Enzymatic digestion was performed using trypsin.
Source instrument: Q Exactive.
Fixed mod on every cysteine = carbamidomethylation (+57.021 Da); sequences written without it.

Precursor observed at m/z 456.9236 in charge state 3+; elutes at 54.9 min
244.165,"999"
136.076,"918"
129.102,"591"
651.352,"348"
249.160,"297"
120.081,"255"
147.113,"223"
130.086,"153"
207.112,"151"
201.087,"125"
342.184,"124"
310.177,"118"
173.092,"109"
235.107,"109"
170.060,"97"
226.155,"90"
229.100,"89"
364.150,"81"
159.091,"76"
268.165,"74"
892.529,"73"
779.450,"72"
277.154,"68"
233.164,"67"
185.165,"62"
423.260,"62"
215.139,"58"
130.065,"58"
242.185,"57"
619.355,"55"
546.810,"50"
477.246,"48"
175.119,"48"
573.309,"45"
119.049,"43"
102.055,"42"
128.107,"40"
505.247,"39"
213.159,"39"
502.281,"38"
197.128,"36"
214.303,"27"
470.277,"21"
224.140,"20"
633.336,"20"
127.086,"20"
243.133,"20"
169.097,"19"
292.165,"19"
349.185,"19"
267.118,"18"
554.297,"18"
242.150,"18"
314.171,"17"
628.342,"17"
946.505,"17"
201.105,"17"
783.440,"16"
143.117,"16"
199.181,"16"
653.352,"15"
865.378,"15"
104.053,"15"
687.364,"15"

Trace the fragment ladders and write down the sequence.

In neutral form, the 3+ precursor at m/z 456.9236 has a mass of 1367.749 Da.

y ions, from the C-terminus, starting at water plus a proton (19.018):
y1 147.113: +128.095 = K
y2 310.177: +163.064 = Y
y3 423.260: +113.083 = L/I
y4 554.297: +131.037 = M
y5 651.352: +97.055 = P
y6 779.450: +128.098 = K
y7 892.529: +113.079 = L/I
The whole peptide (MH+) lies 476.23 above the last y ion, matching an unresolved gap

b ions, from the N-terminus, starting at a proton (1.007):
b2 277.154: +276.147 = a gap (could be L/I + Y, in either order)
b ion 946.505: +669.351 = an unresolved gap
Last b ion to MH+ minus water: 404.24 = an unresolved gap

The complement of y 892.529 lies 200.08 from b 277.154: a gap (could be A + E, in either order)

Sequence with mass gaps: (276.147 Da)(200.08 Da)LKPMLYK. L = Leu or Ile.

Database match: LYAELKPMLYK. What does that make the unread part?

LY accounts for the 276.147 gap (calc. 276.147).
AE accounts for the 200.08 gap (calc. 200.080).
The whole peptide comes to 1367.752 Da, against 1367.749 measured.

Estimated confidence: firm
Peak labels: Y immonium (136.076), y1-18 (129.102), y5 (651.352), a2 (249.160), y1 (147.113), y1-17 (130.086), int. PML (342.184), y2 (310.177), int. YAE (364.150), y7 (892.529), y6 (779.450), b2 (277.154), y3 (423.260), y9^2 (546.810), E immonium (102.055), int. PMLY (505.247), y8-18^2 (502.281), int. LKPM (470.277), y2-18 (292.165), y4 (554.297), int. AEL (314.171), y10^2 (628.342), b8 (946.505), M immonium (104.053)